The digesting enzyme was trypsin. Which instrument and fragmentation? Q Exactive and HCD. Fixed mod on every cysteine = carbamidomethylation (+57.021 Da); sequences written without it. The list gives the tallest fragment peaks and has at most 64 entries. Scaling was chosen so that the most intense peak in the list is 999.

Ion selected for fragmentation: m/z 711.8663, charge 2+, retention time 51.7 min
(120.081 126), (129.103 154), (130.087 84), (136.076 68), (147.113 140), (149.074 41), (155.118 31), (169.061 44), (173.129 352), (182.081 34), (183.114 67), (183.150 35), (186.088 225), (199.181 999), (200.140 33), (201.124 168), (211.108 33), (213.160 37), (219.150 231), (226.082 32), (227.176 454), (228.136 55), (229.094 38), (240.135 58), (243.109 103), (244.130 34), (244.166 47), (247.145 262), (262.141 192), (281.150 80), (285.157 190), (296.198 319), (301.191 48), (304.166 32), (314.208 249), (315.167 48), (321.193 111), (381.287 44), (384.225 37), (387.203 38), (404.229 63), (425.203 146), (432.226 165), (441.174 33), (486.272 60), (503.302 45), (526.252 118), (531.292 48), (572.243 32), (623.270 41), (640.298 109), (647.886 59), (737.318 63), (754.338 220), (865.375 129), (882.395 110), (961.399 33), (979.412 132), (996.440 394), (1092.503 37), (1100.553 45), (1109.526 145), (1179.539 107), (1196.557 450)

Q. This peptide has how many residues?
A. 12 residues in total.

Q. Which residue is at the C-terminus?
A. Residue: lysine (K).

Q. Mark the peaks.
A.
y1 +K	147.11
y2 +D	262.14
y3 +Y	425.20
y4 +T	526.25
y5 +N	640.30
y6 +N	754.34
y7 +Q	882.40
y8 +N	996.44
y9 +L	1109.53
y10 +S	1196.56
b2 +LL	227.18
b3 +S	314.21
y1-H2O	129.10
y1-NH3	130.09
y2-H2O	244.13
y5-NH3	623.27
y6-NH3	737.32
y7-NH3	865.38
y8-NH3	979.41
y9-NH3	1092.50
y10-NH3	1179.54
b3-H2O	296.20
a2	199.18
internal-LS-CO	173.13
internal-LS-H2O	183.11
internal-LN-CO	200.14
internal-LS	201.12
internal-LN	228.14
internal-NN	229.09
internal-NQ	243.11
internal-SLN	315.17
immonium Y	136.08

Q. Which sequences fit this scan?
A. LLSLNQNNTYDK (confidence 99%)